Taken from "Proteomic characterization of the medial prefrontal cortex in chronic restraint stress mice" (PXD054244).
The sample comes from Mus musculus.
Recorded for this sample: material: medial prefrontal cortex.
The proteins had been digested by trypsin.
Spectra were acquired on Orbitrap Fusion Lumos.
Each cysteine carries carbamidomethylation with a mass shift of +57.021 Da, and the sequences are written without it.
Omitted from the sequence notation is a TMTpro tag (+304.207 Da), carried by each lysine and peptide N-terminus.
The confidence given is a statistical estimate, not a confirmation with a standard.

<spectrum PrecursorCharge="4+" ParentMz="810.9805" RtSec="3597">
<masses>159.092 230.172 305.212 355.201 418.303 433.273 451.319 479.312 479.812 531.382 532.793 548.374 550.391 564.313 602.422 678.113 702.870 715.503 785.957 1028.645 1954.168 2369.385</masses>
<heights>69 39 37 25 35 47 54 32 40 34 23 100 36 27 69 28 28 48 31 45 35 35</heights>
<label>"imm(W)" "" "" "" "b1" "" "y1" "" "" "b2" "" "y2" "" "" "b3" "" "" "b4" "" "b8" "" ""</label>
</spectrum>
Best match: LLALGQGAWDLIDSQVFKEPK - 90%
Mods: only the fixed ones; Elemental formula: C132[13C]21H245N29[15N]6O40; Calculated monoisotopic mass: 3239.8740 Da; Error: +5.8 ppm; Explained intensity: 49%; Protein match: Negative elongation factor B (Nelfb, Q8C4Y3); Location: 344-364; Measured neutral mass: 3239.893 Da; Residues whose order the peaks leave open: G5-A8, W9-E19